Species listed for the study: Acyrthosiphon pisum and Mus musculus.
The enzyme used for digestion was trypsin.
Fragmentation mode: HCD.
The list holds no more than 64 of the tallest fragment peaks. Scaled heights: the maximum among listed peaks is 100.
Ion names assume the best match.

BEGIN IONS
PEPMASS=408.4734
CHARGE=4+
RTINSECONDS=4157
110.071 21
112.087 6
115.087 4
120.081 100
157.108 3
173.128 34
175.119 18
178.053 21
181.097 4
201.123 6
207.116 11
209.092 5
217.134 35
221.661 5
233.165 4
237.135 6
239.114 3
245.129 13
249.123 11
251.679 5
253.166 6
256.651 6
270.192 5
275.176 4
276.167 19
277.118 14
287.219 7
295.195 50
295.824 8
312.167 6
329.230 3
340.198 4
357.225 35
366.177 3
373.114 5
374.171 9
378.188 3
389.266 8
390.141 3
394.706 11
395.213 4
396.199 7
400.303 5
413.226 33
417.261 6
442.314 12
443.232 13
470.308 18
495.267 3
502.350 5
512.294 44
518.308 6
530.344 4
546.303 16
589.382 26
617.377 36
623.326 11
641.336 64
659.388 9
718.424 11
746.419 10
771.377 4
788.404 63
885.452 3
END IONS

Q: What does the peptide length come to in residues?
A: It has 13 residues.

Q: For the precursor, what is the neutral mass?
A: Subtract 1.00728 from the m/z and multiply the result by 4: 1629.864 Da.

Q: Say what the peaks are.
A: 175.119 (y1), 276.167 (y2), 413.226 (y3), 207.116 (y3(2+)), 512.294 (y4), 256.651 (y4(2+)), 641.336 (y5), 788.404 (y6), 394.706 (y6(2+)), 885.452 (y7), 443.232 (y7(2+)), 295.824 (y7(3+)), 201.123 (b2), 357.225 (b3), 470.308 (b4), 617.377 (b5), 746.419 (b6), 157.108 (y1-H2O), 395.213 (y3-H2O), 396.199 (y3-NH3), 495.267 (y4-NH3), 623.326 (y5-H2O), 312.167 (y5-H2O(2+)), 771.377 (y6-NH3), 340.198 (b3-NH3), 173.128 (a2), 329.230 (a3), 442.314 (a4), 589.382 (a5), 718.424 (a6), 217.134 (int. PF-CO), 237.135 (int. VH), 239.114 (int. HT), 245.129 (int. PF), 249.123 (int. FE-CO), 270.192 (int. LR), 277.118 (int. FE), 366.177 (int. EVH), 374.171 (int. FEP), 417.261 (int. RLF), 530.344 (int. LRLF), 546.303 (int. RLFE), 110.071 (imm. H), 112.087 (imm. R-NH3), 120.081 (imm. F)

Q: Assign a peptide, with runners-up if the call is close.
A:
- SLRLFEPFEVHTR (0.99)

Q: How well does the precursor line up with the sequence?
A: Calc. m/z 408.4730, error +1.1 ppm.